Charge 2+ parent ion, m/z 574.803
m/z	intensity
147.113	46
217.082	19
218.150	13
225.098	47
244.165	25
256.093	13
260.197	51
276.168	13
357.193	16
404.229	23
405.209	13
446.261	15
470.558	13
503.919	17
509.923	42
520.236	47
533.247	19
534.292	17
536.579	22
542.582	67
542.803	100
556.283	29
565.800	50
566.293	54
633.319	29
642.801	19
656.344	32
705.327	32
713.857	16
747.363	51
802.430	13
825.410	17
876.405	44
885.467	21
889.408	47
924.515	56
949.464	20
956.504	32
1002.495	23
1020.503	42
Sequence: KAM(+15.99)ENIGELK (0.99)
Mods: oxidation on M3; Chemical formula: C48H85N13O17S; Calculated monoisotopic mass: 1147.5907 Da; Bond coverage: 6 of 9; From protein: Probable ATP-dependent RNA helicase DDX46 (Ddx46, Q569Z5); Protein's organism: Mus musculus; Measured neutral mass: 1147.591 Da
What each peak is:
147.113 y1
260.197 y2
446.261 y4
542.803 precursor-CH4SO++
565.800 precursor-H2O++
566.293 precursor-NH3++
802.430 y7
825.410 b8-CH4SO
885.467 y8-CH4SO
889.408 b8
949.464 y8
956.504 y9-CH4SO
1002.495 b9
1020.503 y9

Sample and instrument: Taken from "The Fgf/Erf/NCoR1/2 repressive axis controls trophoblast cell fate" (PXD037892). Taxonomy: Mus musculus. Conditions of this sample: strain: TSGFP trophoblast stem cell line; material: trophoblast stem cells; genotype: Tbl1x-3xFlag overexpression; treatment: PD0325901; dose: 3 µM; extract: anti-FLAG co-immunoprecipitation of nuclear extract, on-bead digest; method: Orbitrap Fusion Lumos. Proteins were digested with trypsin. Tandem mass spectra were obtained by HCD.